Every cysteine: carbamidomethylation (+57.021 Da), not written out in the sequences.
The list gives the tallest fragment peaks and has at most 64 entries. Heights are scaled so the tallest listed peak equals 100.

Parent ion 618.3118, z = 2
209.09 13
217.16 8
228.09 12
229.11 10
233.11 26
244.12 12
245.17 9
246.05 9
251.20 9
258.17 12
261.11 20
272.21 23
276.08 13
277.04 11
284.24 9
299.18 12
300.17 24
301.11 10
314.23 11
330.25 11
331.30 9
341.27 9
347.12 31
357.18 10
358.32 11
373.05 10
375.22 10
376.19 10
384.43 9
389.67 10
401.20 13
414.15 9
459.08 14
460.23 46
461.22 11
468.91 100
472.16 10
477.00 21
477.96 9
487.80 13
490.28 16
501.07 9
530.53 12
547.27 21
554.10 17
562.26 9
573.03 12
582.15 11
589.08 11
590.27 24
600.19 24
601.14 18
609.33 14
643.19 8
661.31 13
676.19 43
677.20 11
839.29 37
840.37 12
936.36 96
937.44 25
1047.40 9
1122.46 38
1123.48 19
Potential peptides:
1) IGEPYSEIAEK 0.99
Modifications: none
Molecular formula: C55H86N12O20
Theoretical neutral mass: 1234.6081 Da
Mass error: +0.7 ppm
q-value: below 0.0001
Protein match: Uncharacterized membrane protein YobI (yobI, O34784)
Protein positions: 1149-1159
Measured neutral mass: 1234.609 Da
Peak annotations: {"y2": 276.08, "b3": 300.17, "y3": 347.12, "y4": 460.23, "y4 isotope": 461.22, "y8 2+": 468.91, "p-H2O 2+": 609.33, "y6": 676.19, "y6 isotope": 677.20, "y7": 839.29, "y7 isotope": 840.37, "y8": 936.36, "y8 isotope": 937.44, "y9-H2O": 1047.40, "y10": 1122.46, "y10 isotope": 1123.48}

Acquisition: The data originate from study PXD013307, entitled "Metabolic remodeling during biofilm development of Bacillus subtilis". Taxon: Bacillus subtilis subsp. subtilis NCIB 3610 = ATCC 6051 = DSM 10. Sample conditions: strain: NCIB 3610; material: pellicle biofilm cells; time: 32 h. Digestion was done with trypsin. Tandem mass spectra were obtained by HCD. Fragments were measured at unit resolution, so match them within 0.5 m/z.